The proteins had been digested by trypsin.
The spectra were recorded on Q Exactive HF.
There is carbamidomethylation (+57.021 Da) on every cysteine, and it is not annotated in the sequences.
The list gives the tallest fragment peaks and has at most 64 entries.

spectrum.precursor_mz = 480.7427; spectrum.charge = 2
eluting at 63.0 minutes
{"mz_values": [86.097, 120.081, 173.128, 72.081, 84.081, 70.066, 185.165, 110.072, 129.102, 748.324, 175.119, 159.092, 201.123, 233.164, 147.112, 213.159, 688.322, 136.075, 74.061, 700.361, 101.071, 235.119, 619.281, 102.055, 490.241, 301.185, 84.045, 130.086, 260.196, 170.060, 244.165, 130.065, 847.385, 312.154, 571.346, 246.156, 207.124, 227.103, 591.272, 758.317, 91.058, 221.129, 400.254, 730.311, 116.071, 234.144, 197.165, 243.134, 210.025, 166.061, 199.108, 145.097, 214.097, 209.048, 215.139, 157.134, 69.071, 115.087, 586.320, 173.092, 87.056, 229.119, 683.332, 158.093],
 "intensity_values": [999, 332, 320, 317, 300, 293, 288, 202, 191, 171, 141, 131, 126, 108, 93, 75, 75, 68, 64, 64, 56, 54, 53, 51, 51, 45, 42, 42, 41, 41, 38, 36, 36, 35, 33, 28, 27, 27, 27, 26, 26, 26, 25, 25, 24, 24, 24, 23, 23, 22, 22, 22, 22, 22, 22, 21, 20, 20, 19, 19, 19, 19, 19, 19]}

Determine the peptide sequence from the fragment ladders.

The precursor, m/z 480.7427 with charge state 2+, has neutral mass 959.471 Da.

From a start of water plus a proton (19.018), the y ions read from the C-terminal end:
y1 175.119: +156.101 = R
y3 490.241: +315.122 = maybe E + W; order not shown
y4 619.281: +129.040 = E
y5 748.324: +129.043 = E
y6 847.385: +99.061 = V
From the final y ion to the whole peptide (MH+): 113.09 = L/I

That gives LVEE[gap 315.122]R; these steps do not settle the rest. I and L are not distinguished.

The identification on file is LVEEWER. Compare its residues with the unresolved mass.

- WE: calculated 315.122, observed 315.122
The peptide's calculated mass is 959.471 Da.

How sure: 0.98
Peak assignments: Imm-V = 72.08, Imm-E-H2O = 84.05, Imm-L/I = 86.10, Imm-E = 102.06, y1-NH3 = 158.09, Imm-W = 159.09, y1 = 175.12, a2 = 185.17, int. VE-CO = 201.12, b2 = 213.16, int. VE = 229.12, y3 = 490.24, y4 = 619.28, y5-H2O = 730.31, y5 = 748.32, y6 = 847.39